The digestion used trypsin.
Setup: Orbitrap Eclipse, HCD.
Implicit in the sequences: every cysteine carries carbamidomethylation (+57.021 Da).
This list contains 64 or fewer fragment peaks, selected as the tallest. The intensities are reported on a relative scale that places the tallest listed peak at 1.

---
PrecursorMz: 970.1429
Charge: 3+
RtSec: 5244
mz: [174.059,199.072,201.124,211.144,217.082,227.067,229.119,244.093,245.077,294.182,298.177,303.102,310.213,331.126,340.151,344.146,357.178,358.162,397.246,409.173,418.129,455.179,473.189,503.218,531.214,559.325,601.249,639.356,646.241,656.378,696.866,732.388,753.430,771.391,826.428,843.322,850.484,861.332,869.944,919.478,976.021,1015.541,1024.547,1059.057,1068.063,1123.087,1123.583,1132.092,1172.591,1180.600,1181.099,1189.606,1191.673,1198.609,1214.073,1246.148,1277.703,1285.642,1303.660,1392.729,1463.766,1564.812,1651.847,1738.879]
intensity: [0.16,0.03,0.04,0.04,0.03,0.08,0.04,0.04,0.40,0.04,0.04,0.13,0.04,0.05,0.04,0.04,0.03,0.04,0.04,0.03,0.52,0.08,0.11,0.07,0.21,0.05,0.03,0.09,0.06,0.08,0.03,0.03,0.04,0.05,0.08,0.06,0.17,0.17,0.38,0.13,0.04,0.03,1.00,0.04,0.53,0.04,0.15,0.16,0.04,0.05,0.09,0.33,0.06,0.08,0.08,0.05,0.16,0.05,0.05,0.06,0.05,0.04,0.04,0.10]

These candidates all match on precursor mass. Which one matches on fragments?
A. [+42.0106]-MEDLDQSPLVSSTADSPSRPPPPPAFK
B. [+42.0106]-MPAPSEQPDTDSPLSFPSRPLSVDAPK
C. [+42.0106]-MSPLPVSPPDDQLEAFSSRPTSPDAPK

Final answer: A, [+42.0106]-MEDLDQSPLVSSTADSPSRPPPPPAFK. Matched b and y fragment ions: 30 for A, 1 for B and 1 for C.

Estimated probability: 0.99
Matched peaks:
1024.547: y20++
1068.063: y21++
418.129: b3
245.077: int ED
869.944: y17++
1189.606: y23++
531.214: b4
861.332: b7
850.484: y8
1132.092: y22++
174.059: b1
1277.703: y12
1123.583: y22-NH3++
919.478: y18++
303.102: b2
473.189: int EDLD
1738.879: y17
639.356: y12++
1181.099: y23-NH3++
656.378: y6
227.067: int ED-H2O
826.428: y16++
503.218: a4
1392.729: y13
843.322: b7-H2O
646.241: b5
1303.660: y25++
559.325: y5
1246.148: y24++
1463.766: y14
1180.600: y23-H2O++
331.126: int DQS
229.119: int DL
211.144: int PL
976.021: y19++
340.151: int EDL-H2O
1059.057: y21-H2O++
344.146: int DLD
1651.847: y16
358.162: int EDL
1564.812: y15
1123.087: y22-H2O++
753.430: y7
397.246: int SPLV
244.093: int DQ
294.182: y2
298.177: int SPL
201.124: int DL-CO
310.213: int PLV
1015.541: y20-H2O++
357.178: int LDQ
732.388: y14++
696.866: y13++
217.082: int ED-CO